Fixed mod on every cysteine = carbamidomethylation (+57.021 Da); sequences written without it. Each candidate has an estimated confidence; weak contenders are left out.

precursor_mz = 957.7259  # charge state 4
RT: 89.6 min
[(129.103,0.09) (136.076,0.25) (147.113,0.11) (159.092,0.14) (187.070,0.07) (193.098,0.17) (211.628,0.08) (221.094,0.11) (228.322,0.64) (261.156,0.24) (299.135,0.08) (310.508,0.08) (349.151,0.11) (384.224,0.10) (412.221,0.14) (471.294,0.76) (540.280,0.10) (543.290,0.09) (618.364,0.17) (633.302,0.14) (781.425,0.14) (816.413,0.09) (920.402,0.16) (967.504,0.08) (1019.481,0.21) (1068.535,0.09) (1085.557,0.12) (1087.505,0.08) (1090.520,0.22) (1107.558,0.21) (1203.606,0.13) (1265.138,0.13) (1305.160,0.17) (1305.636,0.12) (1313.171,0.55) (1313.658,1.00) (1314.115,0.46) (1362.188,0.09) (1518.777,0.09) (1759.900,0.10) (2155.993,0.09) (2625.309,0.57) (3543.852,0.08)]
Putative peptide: GYQANVTGEVALPGSGIQYYQLGHQQTWYFPLNK
Probability: 0.99
Other possibilities: n/a
PTMs: none; Monoisotopic mass: 3826.8744 Da; Share of listed intensity explained: 53%; Protein's organism: Kingella kingae; Residues whose order the peaks leave open: G1-Y2, A4-V6, T7-E9, P13-I17, Q18-Y20, L22-T27, P31-L32
Ion assignments:
y1-H2O: 129.103
Y immonium: 136.076
y1: 147.113
W immonium: 159.092
GE internal: 187.070
a2: 193.098
b2: 221.094
y2: 261.156
PGSG internal: 299.135
b3: 349.151
PGSGI internal: 412.221
y4: 471.294
PGSGIQ internal: 540.280
y5: 618.364
b6: 633.302
y6: 781.425
y13++: 816.413
b9: 920.402
y7: 967.504
b10: 1019.481
b11: 1090.520
y17++: 1107.558
b12: 1203.606
y14: 1759.900
y22: 2625.309

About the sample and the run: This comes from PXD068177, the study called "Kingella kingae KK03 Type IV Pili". Sample organism: Kingella kingae PYKK081. Experimental condition: strain: KK03; genotype: wild type; material: purified type IV pili; medium: chocolate agar. Proteolysis: trypsin. These spectra were measured on Orbitrap Exploris 480.